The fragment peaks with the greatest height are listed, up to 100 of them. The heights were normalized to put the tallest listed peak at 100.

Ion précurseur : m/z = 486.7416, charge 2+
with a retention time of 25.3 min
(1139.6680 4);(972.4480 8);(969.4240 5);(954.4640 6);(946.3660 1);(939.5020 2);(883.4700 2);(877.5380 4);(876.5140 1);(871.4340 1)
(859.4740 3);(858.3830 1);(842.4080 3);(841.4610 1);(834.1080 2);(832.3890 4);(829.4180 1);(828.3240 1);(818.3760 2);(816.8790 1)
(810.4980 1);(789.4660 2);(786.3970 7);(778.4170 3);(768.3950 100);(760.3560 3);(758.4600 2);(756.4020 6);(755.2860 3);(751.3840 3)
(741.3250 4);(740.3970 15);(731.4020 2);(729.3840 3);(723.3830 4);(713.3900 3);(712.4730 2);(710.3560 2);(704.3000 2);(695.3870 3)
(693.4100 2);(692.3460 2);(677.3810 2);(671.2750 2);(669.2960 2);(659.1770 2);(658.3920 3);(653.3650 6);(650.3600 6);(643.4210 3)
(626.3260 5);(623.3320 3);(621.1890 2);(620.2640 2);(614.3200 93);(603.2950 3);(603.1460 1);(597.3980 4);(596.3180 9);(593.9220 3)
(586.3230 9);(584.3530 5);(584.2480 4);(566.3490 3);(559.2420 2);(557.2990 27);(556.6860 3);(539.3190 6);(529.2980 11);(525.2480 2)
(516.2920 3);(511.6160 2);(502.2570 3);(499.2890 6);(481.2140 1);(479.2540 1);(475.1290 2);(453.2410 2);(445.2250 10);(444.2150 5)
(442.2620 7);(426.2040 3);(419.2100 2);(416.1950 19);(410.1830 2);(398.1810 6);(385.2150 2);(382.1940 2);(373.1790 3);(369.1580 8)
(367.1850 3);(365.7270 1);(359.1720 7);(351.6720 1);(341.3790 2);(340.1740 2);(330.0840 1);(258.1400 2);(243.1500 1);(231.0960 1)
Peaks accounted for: y3 359.1720, b3 373.1790, y4-H2O 398.1810, y4 416.1950, b4-H2O 426.2040, b4 444.2150, a5 529.2980, b5 557.2990, a6 586.3230, b6-H2O 596.3180, b6 614.3200, a8 740.3970, y7 756.4020, b8 768.3950
Match: DTRALGPGW [99%]
Formula: C43H65N13O13; Theoretical neutral mass: 971.4825 Da; Precursor mass error: -14.2 ppm; Share of listed intensity explained: 55%; Bonds covered: 6 of 8; Source protein: Fc receptor-like protein 1 (FCRL1, Q96LA6); Protein positions: 57-65; Order not shown by the fragments: D1-T2, P7-G8

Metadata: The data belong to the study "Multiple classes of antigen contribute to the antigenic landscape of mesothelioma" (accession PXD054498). The sample was sourced from Homo sapiens. The sample: material: pleural effusion cells; clinical group: epithelioid malignant pleural mesothelioma; extract: HLA class I peptides (W6/32 immunoprecipitation). Which protease was used? None; the peptides were measured undigested. The experiment used Bruker Daltonics timsTOF series as its mass spectrometer.